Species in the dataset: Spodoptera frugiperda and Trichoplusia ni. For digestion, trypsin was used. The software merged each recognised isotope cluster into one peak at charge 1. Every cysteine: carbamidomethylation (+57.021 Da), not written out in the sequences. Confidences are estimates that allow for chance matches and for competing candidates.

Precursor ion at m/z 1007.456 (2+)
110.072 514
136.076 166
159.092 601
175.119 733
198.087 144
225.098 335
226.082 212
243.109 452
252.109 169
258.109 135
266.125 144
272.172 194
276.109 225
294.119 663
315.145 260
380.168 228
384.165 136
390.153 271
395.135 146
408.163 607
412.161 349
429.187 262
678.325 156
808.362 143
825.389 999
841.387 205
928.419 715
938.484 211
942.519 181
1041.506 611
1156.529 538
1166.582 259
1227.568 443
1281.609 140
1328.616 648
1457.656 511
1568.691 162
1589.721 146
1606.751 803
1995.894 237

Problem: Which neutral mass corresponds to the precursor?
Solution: Multiplying (m/z − 1.00728) by 2 gives a neutral mass of 2012.897 Da.

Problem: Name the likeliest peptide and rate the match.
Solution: QNWQETADISYCTIER (near certain, 99%)

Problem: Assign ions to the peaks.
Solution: y(1) (175.119), y(5) (678.325), y(6) (841.387), y(7) (928.419), y(8) (1041.506), y(9) (1156.529), y(10) (1227.568), y(11) (1328.616), y(12) (1457.656), b(2) (243.109), b(3) (429.187), y(13)-NH3 (1568.691), b(2)-H2O (225.098), b(2)-NH3 (226.082), b(3)-NH3 (412.161), int QE (258.109), int WQ (315.145), Imm-Y (136.076), Imm-W (159.092)

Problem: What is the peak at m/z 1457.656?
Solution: The signal at m/z 1457.656 corresponds to y(12), namely the last 12 residues (ETADISYCTIER), charge 1+.

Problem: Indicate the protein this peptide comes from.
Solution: FAM172 family protein homolog CG10038 (LOC118274297, A0A9R0EPP4, Spodoptera frugiperda), residues 20 to 35.

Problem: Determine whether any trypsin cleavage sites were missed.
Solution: Missed cleavages: none.